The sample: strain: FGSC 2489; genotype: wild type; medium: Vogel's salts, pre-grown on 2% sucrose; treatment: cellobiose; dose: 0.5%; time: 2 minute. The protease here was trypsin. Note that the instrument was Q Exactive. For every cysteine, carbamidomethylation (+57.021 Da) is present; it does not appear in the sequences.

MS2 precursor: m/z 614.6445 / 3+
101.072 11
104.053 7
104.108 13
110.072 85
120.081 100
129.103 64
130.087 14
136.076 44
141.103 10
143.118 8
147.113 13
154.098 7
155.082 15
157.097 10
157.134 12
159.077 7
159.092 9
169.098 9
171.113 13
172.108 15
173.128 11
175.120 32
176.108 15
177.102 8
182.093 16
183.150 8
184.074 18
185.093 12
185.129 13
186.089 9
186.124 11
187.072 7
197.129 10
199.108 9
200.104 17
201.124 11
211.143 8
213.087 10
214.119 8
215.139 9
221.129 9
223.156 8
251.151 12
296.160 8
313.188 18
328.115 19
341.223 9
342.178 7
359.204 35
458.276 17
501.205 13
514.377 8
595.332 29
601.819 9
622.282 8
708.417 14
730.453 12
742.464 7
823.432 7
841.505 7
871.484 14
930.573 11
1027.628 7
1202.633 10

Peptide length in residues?
The peptide has 16 residues.

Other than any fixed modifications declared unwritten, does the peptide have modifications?
Negative.

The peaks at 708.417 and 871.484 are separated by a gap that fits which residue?
The residue matching the gap of 163.067 is tyrosine (Y), residue mass 163.063.

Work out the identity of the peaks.
y1 +R (175.120) | y3 +PS (359.204) | y4 +V (458.276) | y5 +H (595.332) | y6 +I (708.417) | y7 +Y (871.484) | y10 +PSF (1202.633) | y10++ (601.819) | b2 +QA (200.104) | b3 +L (313.188) | y3-NH3 (342.178) | y4-NH3++ (221.129) | b2-H2O (182.093) | b3-NH3 (296.160) | b6-H2O (622.282) | a1 (101.072) | a2 (172.108) | int PS-CO (157.097) | int AL-CO (157.134) | int LP-CO (183.150) | int PS (185.093) | int AL (185.129) | int VP (197.129) | int LP (211.143) | int PD (213.087) | int IH-CO (223.156) | int IH (251.151) | int PDD (328.115) | imm H (110.072) | imm F (120.081) | imm Y (136.076)

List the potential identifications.
QALPDDPSFYIHVPSR (99%)

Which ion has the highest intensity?
What appears at m/z 120.081 is imm F, namely the immonium ion of phenylalanine.

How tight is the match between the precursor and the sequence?
Theoretical m/z = 614.6442, thus error = +0.5 ppm.

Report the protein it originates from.
Phytoene desaturase (al-1, P21334), residues 361 to 376.